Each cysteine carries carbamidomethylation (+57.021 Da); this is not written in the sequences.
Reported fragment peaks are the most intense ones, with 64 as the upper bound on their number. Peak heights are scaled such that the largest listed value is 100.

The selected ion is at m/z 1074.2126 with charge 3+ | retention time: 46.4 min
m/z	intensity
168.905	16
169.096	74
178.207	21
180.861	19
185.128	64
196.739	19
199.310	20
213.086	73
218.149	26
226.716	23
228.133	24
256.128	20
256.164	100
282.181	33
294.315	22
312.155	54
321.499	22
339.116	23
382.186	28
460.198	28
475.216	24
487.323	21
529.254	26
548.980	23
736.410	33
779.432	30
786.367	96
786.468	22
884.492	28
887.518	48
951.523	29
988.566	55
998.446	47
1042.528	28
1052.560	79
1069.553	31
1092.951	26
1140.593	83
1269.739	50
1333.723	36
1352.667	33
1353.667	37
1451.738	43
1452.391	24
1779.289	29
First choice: IAAVPFHFWAPDVYEGSPALTTALM(ox)STLAK [0.90]
Chemical formula: C151H226N34O42S
Theoretical neutral mass: 3219.6315 Da
Error: -4.8 ppm
Explained intensity: 62%
Protein: NADH-quinone oxidoreductase subunit N (nuoN, A5FKK7)
Protein positions: 206-235
Protein's organism: Flavobacterium johnsoniae
Observed mass: 3219.616 Da
Order not fixed by the main ion series: I1-A2, V4-H7, F8-W9, P11-D12, Y14-S17, P18-L20, T21-A23, L24-L28, A29-K30
What each peak is:
168.905	16	unassigned
169.096	74	unassigned
178.207	21	unassigned
180.861	19	unassigned
185.128	64	b2
196.739	19	unassigned
199.310	20	unassigned
213.086	73	unassigned
218.149	26	y2
226.716	23	unassigned
228.133	24	unassigned
256.128	20	int SPA
256.164	100	b3
282.181	33	int PAL
294.315	22	unassigned
312.155	54	int PDV
321.499	22	unassigned
339.116	23	unassigned
382.186	28	int PFH
460.198	28	unassigned
475.216	24	int PDVY
487.323	21	unassigned
529.254	26	int PFHF
548.980	23	unassigned
736.410	33	b7
779.432	30	y7
786.367	96	int PFHFWA
786.468	22	y8-CH4SO
884.492	28	unassigned
887.518	48	y9-CH4SO
951.523	29	unassigned
988.566	55	y10-CH4SO
998.446	47	unassigned
1042.528	28	unassigned
1052.560	79	y10
1069.553	31	b9
1092.951	26	unassigned
1140.593	83	b10
1269.739	50	y13-CH4SO
1333.723	36	y13
1352.667	33	b12
1353.667	37	b12 isotope
1451.738	43	b13
1452.391	24	unassigned
1779.289	29	unassigned

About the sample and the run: Sample organism: Flavobacterium johnsoniae UW101. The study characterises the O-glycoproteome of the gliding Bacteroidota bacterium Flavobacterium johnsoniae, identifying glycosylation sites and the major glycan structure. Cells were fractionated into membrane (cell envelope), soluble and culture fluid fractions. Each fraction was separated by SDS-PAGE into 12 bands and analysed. The sample was digested using trypsin. Instrument of acquisition: Orbitrap Fusion Lumos.